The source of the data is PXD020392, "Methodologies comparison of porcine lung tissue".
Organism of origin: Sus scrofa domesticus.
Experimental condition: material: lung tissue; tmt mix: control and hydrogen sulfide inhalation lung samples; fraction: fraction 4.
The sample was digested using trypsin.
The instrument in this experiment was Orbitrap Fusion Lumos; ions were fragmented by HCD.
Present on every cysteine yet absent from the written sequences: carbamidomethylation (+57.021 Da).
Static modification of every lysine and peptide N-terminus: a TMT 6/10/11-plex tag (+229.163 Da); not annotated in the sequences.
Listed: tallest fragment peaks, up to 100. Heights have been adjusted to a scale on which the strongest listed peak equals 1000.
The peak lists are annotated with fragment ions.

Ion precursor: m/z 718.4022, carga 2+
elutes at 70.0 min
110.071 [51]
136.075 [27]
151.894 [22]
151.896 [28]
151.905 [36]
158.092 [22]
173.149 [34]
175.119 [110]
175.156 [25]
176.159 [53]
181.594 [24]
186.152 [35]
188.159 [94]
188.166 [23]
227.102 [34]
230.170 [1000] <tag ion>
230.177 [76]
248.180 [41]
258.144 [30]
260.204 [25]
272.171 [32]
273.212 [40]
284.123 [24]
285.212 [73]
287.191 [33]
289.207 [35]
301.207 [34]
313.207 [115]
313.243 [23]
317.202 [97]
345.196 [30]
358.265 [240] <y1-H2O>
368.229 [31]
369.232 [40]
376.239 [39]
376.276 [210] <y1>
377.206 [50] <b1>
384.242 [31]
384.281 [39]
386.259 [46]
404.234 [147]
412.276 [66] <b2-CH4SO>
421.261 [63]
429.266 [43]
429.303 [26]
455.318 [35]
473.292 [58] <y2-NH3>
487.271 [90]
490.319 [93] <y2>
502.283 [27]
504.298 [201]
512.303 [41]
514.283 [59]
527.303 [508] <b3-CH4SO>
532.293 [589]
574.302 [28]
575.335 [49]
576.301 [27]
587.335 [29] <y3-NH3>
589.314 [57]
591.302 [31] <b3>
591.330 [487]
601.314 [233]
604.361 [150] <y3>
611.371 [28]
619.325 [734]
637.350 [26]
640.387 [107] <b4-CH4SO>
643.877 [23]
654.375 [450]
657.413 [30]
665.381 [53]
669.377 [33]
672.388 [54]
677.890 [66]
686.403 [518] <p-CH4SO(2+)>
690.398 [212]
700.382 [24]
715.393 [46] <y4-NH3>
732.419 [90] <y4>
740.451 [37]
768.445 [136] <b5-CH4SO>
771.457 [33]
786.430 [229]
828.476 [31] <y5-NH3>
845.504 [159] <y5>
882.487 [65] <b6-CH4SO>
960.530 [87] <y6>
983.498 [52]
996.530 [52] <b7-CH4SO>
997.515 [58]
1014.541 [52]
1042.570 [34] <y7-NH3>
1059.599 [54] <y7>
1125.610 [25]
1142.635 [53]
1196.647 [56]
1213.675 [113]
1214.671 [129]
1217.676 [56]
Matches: {"M(ox)VDLQNNK": "90%"}
Modified residues: oxidation on M1
Molecular formula: C55[13C]8H108N14[15N]2O19S
Precursor mass error: -0.6 ppm
Intensity explained: 37%
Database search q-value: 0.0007
Residues whose order the peaks leave open: none